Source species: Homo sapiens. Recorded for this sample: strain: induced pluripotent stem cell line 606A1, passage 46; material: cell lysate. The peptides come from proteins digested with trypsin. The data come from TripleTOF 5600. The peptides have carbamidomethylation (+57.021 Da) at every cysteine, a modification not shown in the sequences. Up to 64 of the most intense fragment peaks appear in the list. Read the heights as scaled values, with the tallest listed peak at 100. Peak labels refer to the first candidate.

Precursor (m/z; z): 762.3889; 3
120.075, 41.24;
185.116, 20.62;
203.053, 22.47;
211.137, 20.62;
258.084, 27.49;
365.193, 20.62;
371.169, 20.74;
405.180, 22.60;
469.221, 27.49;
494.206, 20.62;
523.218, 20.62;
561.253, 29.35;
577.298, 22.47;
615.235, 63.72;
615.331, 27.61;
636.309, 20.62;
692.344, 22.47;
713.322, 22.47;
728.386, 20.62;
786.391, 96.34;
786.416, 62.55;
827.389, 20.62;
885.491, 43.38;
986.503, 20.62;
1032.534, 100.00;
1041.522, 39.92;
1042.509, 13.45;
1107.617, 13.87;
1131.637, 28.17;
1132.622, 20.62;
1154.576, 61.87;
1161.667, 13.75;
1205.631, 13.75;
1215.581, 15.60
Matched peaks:
y5: 615.331
y6++ +N: 365.193
y7 +G: 786.391
y9 +FV: 1032.534
y17++: 986.503
b10: 1154.576
y18-NH3++: 1042.509
Match: LAELPCLEDLVFVGNPLEEK - 90%
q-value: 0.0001; From protein: Dynein axonemal light chain 1 (DNAL1, Q4LDG9); Residues: 136-155; Organism: Homo sapiens